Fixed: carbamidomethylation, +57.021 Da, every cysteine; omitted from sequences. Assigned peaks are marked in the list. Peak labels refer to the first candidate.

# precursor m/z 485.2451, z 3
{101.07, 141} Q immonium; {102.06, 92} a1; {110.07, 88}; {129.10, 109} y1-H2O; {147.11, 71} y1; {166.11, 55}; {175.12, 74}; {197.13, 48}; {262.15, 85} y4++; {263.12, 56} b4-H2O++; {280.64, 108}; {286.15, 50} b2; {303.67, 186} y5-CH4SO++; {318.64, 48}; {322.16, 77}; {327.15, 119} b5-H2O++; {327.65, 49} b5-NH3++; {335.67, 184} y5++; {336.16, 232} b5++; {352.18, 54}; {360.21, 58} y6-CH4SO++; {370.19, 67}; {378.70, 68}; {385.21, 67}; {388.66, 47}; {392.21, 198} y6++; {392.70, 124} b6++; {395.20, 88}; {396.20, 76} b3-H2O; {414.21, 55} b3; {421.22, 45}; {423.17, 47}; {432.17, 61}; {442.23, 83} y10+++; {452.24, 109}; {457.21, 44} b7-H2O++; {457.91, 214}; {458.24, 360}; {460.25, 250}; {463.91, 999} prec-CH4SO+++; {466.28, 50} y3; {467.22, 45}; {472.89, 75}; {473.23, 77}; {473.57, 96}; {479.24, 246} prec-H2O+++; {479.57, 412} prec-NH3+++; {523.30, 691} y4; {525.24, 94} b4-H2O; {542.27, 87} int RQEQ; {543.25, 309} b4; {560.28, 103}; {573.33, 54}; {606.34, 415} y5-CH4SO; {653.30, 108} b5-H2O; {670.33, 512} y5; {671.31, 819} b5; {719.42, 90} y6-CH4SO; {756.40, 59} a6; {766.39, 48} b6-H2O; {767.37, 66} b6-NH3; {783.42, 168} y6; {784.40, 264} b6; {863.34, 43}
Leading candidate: ERQEQLM(+15.99)GYRK
Reliability: very strong
Molecular formula: C60H100N20O20S; Mass error: -0.6 ppm; Protein: E3 SUMO-protein ligase CBX4 (CBX4, O00257); Position in protein: 61-71; Taxon: Homo sapiens; Neutral mass: 1452.713 Da; Residues whose order the peaks leave open: Y9-R10

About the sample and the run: Species: Homo sapiens. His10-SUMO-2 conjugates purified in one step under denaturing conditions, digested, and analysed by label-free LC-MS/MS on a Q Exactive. Sample conditions: strain: U2OS; treatment: untreated; time: 0 h; extract: His10-SUMO-2 conjugate purification (denaturing). Protein cleavage by trypsin. Tandem mass spectra were obtained by HCD.